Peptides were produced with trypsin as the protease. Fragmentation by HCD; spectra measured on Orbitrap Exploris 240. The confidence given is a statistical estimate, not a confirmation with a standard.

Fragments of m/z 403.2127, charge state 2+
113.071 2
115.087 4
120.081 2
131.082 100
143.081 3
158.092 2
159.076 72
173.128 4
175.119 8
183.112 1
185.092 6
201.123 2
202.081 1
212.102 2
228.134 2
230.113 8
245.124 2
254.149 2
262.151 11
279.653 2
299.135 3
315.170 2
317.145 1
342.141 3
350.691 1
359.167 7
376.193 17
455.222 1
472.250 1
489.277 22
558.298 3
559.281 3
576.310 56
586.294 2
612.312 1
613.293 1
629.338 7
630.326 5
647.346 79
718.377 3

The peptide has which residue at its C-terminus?
Residue: arginine (R).

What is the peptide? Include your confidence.
SAASLNSR
Estimated probability: 0.99
Other candidates: none

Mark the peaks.
115.087: int(AA-CO)
131.082: a2
143.081: int(AA)
158.092: y1-NH3
159.076: b2
173.128: int(SL-CO)
175.119: y1
183.112: int(SL-H2O)
201.123: int(SL)
202.081: int(NS)
212.102: b3-H2O
228.134: int(LN)
230.113: b3
245.124: y2-NH3
262.151: y2
279.653: y5-H2O^2
299.135: b4-H2O
315.170: y6-H2O^2
317.145: b4
350.691: y7-H2O^2
359.167: y3-NH3
376.193: y3
472.250: y4-NH3
489.277: y4
558.298: y5-H2O
559.281: y5-NH3
576.310: y5
613.293: b7-H2O
629.338: y6-H2O
630.326: y6-NH3
647.346: y6
718.377: y7

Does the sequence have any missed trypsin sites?
None.

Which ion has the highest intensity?
Peak at m/z 131.082, assigned a2: the first 2 residues (SA), charge 1+, minus CO.

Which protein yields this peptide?
Serine protease 1 (PRSS1, P00760, Bos taurus), residues 115 to 122.

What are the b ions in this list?
b2, b3 and b4.